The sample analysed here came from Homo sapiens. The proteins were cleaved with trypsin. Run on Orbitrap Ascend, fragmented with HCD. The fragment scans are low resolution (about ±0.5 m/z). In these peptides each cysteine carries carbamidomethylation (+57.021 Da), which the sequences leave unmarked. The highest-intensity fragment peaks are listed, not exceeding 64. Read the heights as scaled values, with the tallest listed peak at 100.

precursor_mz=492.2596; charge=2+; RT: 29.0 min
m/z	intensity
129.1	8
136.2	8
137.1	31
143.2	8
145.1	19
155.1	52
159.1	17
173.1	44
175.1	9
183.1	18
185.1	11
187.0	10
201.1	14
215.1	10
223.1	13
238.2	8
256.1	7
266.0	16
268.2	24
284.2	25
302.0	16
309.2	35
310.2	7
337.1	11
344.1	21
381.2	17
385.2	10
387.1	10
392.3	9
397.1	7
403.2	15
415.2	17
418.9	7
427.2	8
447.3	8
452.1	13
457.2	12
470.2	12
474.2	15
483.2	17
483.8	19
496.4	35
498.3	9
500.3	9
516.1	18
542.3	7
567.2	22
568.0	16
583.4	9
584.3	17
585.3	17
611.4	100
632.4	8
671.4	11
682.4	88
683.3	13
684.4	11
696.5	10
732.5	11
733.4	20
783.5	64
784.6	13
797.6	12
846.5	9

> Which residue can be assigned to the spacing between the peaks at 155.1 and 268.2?
With a residue mass of 113.1, leucine or isoleucine (L/I) matches the gap of 113.1.

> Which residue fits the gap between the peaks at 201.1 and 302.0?
The interval measures 100.9 and matches threonine (T), residue mass 101.0.

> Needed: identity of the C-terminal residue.
That is lysine (K).

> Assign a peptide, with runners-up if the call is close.
EATADDLIK(+8.01) [confident]

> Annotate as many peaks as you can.
611.4 = y5, 682.4 = y6, 783.5 = y7, 155.1 = y1, 173.1 = a2, 496.4 = y4, 137.1 = y1-H2O, 284.2 = b3-H2O, 268.2 = y2, 183.1 = b2-H2O, 381.2 = y3, 302.0 = b3, 201.1 = b2, 784.6 = y7 13C, 683.3 = y6 13C, 470.2 = b5-H2O, 392.3 = y7²⁺, 418.9 = y8-H2O²⁺

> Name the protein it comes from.
DNA damage-binding protein 1 (DDB1, Q16531), residues 1123 to 1131.